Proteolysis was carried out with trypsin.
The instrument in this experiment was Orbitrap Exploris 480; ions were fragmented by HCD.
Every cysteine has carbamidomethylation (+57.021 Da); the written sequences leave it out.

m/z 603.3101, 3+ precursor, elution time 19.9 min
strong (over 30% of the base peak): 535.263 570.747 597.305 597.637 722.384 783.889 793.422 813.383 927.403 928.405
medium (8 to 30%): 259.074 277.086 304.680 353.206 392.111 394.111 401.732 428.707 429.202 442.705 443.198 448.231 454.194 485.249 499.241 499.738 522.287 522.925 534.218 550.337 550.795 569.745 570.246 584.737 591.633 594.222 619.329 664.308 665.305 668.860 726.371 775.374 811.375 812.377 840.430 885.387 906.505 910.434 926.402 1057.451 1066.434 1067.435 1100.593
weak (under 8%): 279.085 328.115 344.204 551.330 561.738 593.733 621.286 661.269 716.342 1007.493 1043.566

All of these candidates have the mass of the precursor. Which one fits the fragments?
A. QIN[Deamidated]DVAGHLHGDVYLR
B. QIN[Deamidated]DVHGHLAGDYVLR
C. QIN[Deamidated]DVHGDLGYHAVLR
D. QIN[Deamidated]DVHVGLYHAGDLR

Pick B, QIN[Deamidated]DVHGHLAGDYVLR.

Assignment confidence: 0.99
Ions assigned:
442.705	b8-H2O++
443.198	b8-NH3++
454.194	b4-H2O+
499.241	b9-H2O++
499.738	b9-NH3++
522.287	y9++
522.925	y14+++
535.263	b10-NH3++
550.337	y4+
550.795	y10++
597.305	prec-H2O+++
597.637	prec-NH3+++
619.329	y11++
621.286	b12-NH3++
668.860	y12++
722.384	y6+
726.371	y13++
775.374	y14-NH3++
783.889	y14++
793.422	y7+
840.430	y15++
885.387	b8-NH3+
906.505	y8+
1043.566	y9+
1100.593	y10+